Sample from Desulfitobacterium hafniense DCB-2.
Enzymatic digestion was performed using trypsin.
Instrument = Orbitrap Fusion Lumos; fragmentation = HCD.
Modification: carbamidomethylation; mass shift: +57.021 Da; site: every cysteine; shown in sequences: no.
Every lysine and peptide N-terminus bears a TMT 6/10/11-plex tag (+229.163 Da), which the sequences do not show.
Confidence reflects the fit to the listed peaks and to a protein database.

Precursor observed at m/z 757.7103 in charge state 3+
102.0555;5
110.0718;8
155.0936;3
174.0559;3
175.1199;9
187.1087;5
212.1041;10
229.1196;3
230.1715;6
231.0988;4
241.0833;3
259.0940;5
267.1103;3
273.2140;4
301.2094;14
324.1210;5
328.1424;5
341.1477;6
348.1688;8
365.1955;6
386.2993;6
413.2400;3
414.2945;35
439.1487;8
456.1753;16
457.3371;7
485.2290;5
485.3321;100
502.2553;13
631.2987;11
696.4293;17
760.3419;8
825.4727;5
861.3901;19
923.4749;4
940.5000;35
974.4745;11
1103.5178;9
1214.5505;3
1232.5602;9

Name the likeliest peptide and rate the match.
ALAPNEDVEELTEEHW[+3.9949]R
Match probability: 90%

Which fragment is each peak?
[(485.33, "b3"), (940.50, "b7"), (414.29, "b2"), (861.39, "y6"), (696.43, "b5"), (456.18, "int(PNED)"), (301.21, "b1"), (502.26, "y3"), (974.47, "y7"), (631.30, "y4"), (212.10, "int(PN)"), (1103.52, "y8"), (1232.56, "y9"), (175.12, "y1"), (110.07, "imm(H)"), (760.34, "y5"), (348.17, "y2-NH3"), (457.34, "a3"), (365.20, "y2"), (341.15, "int(PNE)"), (230.17, "cleaved tag"), (386.30, "a2"), (102.06, "imm(E)"), (259.09, "int(EE)"), (485.23, "y3-NH3"), (328.14, "int(HW[+3.9949])"), (825.47, "b6"), (273.21, "a1"), (231.10, "int(TE)"), (923.47, "b7-NH3"), (267.11, "int(EH)"), (241.08, "int(EE-H2O)"), (1214.55, "y9-H2O"), (229.12, "int(VE)")]

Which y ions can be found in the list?
y1, y2, y3, y4, y5, y6, y7, y8 and y9.

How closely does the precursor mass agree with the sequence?
Calculation gives m/z 757.7079, hence an error of +3.2 ppm.

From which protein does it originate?
Sulfur relay protein, TusE/DsrC/DsvC family (Dhaf_0261, B8G0R0), residues 32 to 48.